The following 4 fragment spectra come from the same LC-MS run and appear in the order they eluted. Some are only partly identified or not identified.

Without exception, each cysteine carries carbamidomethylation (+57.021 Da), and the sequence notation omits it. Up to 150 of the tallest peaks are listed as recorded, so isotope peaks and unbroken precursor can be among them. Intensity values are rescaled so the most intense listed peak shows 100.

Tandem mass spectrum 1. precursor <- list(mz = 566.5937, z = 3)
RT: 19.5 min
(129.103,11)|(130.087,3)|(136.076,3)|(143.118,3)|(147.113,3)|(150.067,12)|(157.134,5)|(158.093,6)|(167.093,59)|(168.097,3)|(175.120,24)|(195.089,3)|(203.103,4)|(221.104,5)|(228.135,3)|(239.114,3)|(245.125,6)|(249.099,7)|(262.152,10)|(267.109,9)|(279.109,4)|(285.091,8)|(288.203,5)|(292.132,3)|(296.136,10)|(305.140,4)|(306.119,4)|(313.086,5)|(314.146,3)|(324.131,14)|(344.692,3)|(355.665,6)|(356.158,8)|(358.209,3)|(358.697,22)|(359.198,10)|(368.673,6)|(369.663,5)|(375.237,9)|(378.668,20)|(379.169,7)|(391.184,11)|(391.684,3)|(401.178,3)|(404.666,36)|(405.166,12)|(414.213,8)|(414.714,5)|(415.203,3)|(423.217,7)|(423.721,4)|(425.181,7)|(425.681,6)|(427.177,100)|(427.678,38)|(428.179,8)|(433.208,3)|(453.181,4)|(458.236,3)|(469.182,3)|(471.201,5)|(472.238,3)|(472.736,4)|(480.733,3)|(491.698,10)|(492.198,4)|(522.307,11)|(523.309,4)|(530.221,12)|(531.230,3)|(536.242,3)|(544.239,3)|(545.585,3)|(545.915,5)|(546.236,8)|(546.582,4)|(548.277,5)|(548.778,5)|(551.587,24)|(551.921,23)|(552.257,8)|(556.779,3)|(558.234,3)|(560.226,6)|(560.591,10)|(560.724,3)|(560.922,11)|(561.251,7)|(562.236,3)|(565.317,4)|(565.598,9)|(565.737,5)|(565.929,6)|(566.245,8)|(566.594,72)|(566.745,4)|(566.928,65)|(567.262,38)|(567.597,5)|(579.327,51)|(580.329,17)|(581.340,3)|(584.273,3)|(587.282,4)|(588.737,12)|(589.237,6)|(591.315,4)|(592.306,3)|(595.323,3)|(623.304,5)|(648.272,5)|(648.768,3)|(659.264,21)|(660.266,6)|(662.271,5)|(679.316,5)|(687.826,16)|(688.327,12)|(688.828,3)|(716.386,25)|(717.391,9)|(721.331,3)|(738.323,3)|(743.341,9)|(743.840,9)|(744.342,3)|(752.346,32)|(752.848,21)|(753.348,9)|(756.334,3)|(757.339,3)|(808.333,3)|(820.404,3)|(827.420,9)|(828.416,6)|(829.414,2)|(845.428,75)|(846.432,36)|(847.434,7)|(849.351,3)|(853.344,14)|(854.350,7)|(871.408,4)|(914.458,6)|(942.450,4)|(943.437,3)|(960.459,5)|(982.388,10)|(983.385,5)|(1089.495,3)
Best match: no confident match

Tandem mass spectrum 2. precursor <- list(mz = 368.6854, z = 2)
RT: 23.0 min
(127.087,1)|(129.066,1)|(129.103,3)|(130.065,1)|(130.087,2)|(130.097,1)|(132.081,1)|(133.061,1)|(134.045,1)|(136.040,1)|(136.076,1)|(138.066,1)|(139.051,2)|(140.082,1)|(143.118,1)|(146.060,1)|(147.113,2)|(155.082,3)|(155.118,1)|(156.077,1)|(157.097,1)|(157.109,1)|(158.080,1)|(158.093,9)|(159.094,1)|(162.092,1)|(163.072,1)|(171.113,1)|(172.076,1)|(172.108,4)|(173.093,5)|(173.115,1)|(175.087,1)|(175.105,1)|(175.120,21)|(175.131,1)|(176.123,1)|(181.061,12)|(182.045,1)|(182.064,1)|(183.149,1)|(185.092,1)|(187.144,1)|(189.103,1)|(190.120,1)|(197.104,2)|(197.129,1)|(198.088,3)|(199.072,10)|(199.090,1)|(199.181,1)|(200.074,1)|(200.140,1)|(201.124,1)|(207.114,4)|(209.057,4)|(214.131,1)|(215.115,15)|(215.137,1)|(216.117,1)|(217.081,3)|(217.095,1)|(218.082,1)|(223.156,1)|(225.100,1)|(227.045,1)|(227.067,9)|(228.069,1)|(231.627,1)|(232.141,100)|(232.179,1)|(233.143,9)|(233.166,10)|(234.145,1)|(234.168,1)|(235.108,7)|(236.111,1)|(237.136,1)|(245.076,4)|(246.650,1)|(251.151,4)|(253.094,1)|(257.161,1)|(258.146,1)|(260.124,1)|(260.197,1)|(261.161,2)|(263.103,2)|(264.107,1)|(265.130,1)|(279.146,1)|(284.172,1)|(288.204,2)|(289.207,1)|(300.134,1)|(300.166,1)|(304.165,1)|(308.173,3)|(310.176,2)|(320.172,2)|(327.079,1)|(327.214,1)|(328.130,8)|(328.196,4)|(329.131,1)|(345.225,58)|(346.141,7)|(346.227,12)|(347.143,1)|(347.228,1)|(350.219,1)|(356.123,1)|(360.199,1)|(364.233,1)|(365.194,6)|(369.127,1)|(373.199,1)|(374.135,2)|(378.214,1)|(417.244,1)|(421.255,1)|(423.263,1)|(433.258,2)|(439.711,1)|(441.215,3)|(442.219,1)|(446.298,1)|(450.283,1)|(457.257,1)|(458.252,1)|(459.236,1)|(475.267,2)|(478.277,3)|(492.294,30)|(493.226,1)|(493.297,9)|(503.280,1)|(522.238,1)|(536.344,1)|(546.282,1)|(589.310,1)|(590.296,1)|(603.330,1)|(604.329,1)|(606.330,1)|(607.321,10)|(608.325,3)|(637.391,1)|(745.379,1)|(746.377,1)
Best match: none found

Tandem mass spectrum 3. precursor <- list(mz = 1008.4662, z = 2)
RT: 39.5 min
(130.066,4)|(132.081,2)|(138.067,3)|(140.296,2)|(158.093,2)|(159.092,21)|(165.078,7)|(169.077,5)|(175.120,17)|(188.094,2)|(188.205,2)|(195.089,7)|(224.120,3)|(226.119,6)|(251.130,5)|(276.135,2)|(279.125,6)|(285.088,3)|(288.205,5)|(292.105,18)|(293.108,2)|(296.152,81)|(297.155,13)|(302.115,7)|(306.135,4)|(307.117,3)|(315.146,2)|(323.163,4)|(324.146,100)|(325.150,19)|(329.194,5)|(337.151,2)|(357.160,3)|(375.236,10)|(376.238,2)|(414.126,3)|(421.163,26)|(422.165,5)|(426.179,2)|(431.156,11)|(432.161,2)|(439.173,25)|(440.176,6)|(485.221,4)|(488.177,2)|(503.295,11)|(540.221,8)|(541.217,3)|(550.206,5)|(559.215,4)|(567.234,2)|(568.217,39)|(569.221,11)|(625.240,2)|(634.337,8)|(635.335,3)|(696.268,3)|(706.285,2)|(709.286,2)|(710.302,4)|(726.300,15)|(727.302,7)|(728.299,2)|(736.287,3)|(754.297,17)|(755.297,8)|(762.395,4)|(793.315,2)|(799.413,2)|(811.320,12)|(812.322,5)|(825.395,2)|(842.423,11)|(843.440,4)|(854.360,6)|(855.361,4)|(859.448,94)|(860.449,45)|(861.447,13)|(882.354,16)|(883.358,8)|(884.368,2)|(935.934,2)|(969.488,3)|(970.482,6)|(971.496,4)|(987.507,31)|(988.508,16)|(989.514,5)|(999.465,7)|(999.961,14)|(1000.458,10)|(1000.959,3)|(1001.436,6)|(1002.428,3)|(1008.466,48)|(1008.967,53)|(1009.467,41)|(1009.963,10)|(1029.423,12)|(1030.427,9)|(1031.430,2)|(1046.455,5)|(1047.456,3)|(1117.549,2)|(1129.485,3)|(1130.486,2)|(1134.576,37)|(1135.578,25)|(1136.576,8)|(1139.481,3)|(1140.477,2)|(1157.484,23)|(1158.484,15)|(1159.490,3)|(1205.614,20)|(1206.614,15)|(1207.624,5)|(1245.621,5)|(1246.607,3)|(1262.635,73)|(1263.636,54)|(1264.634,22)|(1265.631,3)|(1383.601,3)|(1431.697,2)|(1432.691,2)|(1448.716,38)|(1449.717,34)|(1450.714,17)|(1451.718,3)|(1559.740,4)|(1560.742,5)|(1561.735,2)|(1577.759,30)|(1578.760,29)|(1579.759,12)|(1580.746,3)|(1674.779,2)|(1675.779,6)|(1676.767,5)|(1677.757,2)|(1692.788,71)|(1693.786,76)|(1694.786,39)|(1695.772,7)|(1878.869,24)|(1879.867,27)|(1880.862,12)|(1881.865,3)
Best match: unassigned

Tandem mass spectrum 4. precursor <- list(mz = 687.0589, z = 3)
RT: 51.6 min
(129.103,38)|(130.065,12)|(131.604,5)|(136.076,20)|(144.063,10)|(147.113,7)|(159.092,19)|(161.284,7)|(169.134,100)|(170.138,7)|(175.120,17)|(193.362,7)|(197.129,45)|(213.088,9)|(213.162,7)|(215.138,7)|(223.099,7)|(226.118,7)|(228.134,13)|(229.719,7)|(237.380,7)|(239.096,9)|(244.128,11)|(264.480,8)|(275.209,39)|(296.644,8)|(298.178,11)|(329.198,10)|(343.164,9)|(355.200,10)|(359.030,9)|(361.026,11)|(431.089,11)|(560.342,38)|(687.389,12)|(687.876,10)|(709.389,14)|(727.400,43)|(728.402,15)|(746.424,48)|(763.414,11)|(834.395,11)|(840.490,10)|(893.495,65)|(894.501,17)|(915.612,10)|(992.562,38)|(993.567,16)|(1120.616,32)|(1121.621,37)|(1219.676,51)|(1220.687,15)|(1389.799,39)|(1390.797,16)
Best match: none found

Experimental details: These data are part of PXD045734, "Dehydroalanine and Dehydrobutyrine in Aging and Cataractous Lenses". Organism(s): Homo sapiens. Recorded for this sample: material: lens fiber cells; extract: urea-insoluble fraction. Digestion enzyme: trypsin. Setup: Q Exactive, HCD.